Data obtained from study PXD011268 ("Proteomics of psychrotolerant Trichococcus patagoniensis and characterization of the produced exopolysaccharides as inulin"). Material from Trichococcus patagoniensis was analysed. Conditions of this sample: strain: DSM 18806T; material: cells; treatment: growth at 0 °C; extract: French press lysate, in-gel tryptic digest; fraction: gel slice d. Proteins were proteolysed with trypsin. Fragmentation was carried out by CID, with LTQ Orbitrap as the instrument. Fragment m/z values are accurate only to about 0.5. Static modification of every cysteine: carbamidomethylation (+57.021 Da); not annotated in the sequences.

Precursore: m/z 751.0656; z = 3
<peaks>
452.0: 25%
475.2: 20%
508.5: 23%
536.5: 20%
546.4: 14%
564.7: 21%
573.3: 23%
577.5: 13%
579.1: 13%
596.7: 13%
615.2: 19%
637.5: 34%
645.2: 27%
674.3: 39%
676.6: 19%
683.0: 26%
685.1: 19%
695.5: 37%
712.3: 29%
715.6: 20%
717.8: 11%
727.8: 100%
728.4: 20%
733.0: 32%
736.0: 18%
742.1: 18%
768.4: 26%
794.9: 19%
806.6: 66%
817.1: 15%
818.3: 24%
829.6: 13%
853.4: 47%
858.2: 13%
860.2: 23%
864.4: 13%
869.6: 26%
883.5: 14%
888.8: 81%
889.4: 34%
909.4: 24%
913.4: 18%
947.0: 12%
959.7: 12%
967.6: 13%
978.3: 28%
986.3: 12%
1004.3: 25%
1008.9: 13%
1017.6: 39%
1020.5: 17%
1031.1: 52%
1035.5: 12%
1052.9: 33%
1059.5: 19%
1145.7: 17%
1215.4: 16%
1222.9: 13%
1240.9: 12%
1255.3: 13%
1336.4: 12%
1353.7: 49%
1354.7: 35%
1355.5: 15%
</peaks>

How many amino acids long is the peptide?
Its length is 22 residues.

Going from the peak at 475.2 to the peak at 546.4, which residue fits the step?
That is a gap of 71.2, so it matches alanine (A) (residue mass 71.0).

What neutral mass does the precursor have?
(m/z − 1.00728) × 3 = 2250.175 Da.

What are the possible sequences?
KM(+15.99)LADLAVTDAAAFTAVAEQAK (0.99)

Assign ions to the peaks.
475.2 y4 | 546.4 y5 | 573.3 b11++ | 645.2 y6 | 717.8 b14++ | 768.4 b15++ | 853.4 b17++ | 888.8 b18++ | 959.7 b9 | 1017.6 b20++ | 1035.5 y10 | 1052.9 b21++ | 1145.7 b11